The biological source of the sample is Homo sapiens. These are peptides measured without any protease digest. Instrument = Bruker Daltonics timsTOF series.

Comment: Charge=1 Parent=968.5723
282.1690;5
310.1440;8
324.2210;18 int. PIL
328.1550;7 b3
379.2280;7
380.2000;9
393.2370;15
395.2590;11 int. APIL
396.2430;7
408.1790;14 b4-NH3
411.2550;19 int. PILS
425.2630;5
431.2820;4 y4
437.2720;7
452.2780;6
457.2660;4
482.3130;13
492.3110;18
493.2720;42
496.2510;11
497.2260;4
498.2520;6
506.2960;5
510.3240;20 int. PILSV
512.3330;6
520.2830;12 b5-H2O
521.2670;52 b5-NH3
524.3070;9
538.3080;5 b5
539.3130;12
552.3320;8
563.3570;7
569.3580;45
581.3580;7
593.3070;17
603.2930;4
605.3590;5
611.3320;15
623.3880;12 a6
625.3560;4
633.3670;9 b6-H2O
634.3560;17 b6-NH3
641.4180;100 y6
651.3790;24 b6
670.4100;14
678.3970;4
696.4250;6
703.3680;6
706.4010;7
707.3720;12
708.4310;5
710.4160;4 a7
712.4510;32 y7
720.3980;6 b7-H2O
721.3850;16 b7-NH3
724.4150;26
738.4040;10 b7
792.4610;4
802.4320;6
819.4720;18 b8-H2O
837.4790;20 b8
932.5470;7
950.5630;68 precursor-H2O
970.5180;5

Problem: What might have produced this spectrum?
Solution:
#1 QQAPILSVL: 99%

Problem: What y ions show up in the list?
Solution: y4, y6 and y7.

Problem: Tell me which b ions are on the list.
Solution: b3, b5, b6, b7 and b8.

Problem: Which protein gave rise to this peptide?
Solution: Spatacsin (SPG11, Q96JI7), residues 1465 to 1473.